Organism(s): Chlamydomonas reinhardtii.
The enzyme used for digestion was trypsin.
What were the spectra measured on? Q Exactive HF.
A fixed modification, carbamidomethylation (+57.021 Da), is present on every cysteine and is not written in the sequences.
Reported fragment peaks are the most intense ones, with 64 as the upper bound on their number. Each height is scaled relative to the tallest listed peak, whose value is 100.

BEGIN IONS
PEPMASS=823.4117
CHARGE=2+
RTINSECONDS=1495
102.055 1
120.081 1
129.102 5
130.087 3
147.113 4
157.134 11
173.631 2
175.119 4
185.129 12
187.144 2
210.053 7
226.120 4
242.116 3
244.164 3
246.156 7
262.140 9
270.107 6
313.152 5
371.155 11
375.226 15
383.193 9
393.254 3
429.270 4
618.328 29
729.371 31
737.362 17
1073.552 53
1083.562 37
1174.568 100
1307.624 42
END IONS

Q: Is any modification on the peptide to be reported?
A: No modification to report.

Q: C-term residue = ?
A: Lysine, written K.

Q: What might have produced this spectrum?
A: AIESATAQQQGWLDK
Match probability: 99%
Could also be: none

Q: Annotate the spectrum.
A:
147.113 → y1
262.140 → y2
375.226 → y3
618.328 → y5
1073.552 → y9
1174.568 → y10
185.129 → b2
129.102 → y1-H2O
130.087 → y1-NH3
729.371 → y6-NH3
383.193 → b4-H2O
157.134 → a2
102.055 → imm E

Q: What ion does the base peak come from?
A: The ion at m/z 1174.568 is y10, corresponding to the last 10 residues (TAQQQGWLDK), charge 1+.

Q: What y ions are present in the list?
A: y1, y2, y3, y5, y9 and y10.